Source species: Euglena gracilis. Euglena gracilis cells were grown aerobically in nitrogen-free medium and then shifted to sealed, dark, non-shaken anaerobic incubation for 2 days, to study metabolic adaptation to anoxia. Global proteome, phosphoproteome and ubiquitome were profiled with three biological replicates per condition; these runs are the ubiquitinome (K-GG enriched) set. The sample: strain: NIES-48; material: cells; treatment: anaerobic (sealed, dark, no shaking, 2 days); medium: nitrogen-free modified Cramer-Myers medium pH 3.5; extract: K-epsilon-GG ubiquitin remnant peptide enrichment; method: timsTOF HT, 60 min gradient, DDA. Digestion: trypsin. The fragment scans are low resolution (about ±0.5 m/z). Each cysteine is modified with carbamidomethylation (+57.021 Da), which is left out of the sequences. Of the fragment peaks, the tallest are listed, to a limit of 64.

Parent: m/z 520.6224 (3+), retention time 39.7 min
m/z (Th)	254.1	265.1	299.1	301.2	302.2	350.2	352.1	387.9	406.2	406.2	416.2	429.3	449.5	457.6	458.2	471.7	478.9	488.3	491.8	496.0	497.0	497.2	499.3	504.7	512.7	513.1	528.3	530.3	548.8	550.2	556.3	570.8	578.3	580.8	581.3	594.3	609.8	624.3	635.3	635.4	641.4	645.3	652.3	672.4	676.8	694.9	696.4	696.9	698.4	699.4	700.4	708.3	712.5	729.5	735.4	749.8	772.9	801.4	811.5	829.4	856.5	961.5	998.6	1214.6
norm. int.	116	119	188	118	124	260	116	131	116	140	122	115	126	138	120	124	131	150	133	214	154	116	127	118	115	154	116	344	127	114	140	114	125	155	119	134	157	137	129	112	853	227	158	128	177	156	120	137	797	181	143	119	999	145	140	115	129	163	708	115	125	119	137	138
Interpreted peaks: {"y3": 301.2, "y4": 429.3, "y5": 528.3, "y6": 641.4, "y7": 712.5, "y8": 811.5, "y8 2+": 406.2, "y9 2+": 499.3, "y10 2+": 580.8, "y11 2+": 645.3, "y12 2+": 694.9, "b3-NH3": 254.1, "b13-H2O 2+": 698.4}
Best match: GNVEYWVAIVKPGK
Chance of being right: 99%
Other contenders: none in contention
Mods: none
Molecular formula: C74H114N18O19
Calculated monoisotopic mass: 1558.8508 Da
Matched intensity: 39%
Backbone bonds with an ion: 10 of 13
Protein: Large ribosomal subunit protein uL16c (rpl16, P21512)
Measured neutral mass: 1558.845 Da
Order taken from the database: G1-N2, P12-K14